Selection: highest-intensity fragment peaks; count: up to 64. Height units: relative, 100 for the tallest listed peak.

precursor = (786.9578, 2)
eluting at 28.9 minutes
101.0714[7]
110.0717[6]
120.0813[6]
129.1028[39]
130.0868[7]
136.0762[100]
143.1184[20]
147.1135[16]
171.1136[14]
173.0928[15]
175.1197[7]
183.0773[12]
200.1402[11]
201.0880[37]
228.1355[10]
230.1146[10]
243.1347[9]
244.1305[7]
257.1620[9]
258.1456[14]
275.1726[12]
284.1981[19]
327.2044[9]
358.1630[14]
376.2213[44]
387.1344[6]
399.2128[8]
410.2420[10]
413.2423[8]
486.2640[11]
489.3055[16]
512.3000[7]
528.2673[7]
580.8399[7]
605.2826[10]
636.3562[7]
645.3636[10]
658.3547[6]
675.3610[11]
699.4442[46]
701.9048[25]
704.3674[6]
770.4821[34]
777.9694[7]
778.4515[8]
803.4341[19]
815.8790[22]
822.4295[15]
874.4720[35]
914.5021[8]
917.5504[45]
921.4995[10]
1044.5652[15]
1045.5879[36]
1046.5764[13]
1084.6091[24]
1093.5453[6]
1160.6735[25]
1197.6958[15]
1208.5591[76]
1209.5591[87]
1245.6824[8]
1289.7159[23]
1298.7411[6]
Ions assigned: 147.11 [y_1], 275.17 [y_2], 376.22 [y_3], 489.31 [y_4], 699.44 [y_6], 770.48 [y_7], 917.55 [y_8], 1160.67 [y_10], 580.84 [y_10^2+], 1289.72 [y_11], 645.36 [y_11^2+], 701.90 [y_12^2+], 171.11 [b_2], 284.20 [b_3], 413.24 [b_4], 528.27 [b_5], 803.43 [b_7], 874.47 [b_8], 486.26 [b_9^2+], 1084.61 [b_10], 1197.70 [b_11], 1298.74 [b_12], 129.10 [y_1-18], 130.09 [y_1-17], 257.16 [y_2-18], 258.15 [y_2-17], 636.36 [y_11-18^2+], 143.12 [a_2], 778.45 [p-17^2+], 230.11 [int(TQ)], 243.13 [int(IE)], 244.13 [int(DK)], 358.16 [int(IED)], 101.07 [imm Q], 120.08 [imm F]
Best match: GIIEDKFAPIITQK 99%
Theoretical neutral mass: 1571.8923 Da
Mass error: +5.6 ppm
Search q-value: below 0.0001
Protein's organism: Nitratidesulfovibrio vulgaris

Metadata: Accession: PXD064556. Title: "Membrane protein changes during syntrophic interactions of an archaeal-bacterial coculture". Species listed for the study: Nitratidesulfovibrio vulgaris str. Hildenborough and Methanococcus maripaludis S2. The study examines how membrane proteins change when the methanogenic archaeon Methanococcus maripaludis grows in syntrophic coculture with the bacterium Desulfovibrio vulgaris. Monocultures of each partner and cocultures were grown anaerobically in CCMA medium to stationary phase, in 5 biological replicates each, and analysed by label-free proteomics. Sample details: material: whole cells; medium: CCMA medium, anaerobic, 37 °C; time: stationary phase. The sample was digested using trypsin. Which instrument and fragmentation? Orbitrap Exploris 480 and HCD.